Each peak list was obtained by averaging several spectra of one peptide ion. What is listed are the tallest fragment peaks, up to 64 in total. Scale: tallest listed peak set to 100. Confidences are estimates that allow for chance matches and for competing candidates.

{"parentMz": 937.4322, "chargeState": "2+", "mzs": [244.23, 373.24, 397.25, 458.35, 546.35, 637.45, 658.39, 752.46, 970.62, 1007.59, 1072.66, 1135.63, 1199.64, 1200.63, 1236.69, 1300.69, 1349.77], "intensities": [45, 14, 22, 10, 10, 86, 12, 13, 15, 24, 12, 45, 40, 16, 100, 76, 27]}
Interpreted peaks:
- b4-NH3, 373.24
- a6, 546.35
- y5, 637.45
- b7-NH3, 658.39
- y6, 752.46
- y8, 970.62
- y11, 1199.64
- y11 iso1, 1200.63
- y12, 1300.69
Possible identities:
  GANM[Oxidation]AITGATAM[Oxidation]DAPFFR, high, 90%
PTMs: oxidation on M4 and oxidation on M12; Molecular formula: C80H124N22O26S2

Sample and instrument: Derived from Zea mays. MS2 fragmentation method: HCD. MS2 resolution: low (0.5 m/z tolerance).